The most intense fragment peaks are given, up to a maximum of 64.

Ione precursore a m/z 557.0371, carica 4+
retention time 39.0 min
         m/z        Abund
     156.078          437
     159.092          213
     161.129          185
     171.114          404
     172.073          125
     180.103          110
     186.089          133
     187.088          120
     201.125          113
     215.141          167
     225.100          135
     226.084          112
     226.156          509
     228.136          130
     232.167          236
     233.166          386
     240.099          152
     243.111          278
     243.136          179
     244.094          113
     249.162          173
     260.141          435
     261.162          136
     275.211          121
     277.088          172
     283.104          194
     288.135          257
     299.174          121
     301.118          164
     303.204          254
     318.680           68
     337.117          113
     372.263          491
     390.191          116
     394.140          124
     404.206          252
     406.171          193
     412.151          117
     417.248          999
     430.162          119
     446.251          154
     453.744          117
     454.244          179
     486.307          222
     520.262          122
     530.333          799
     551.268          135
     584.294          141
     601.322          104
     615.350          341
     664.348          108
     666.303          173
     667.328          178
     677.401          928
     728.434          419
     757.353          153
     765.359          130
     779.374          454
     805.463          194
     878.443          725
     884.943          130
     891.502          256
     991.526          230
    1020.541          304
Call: GITWKEETLM[Oxidation]EYLENPKK (prob. 99%)
Molecular formula: C100H157N23O32S
Calculated mass: 2224.1086 Da
Share of listed intensity explained: 20%
Bonds covered: 9 of 17
Source protein: Cytochrome c (CYCS, P00004)
Protein positions: 57-74
Neutral mass: 2224.119 Da
Peak assignments:
imm W 159.092
b2 171.114
y2 275.211
y5-H2O 2+ 299.174
y3 372.263
y7 2+ 446.251
y4 486.307
y9 2+ 584.294
y5 615.350
y6 728.434
y7 891.502
y8 1020.541

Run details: Sample organism: Bos taurus. Enzymatic digestion was performed using trypsin. Acquired on Q Exactive HF.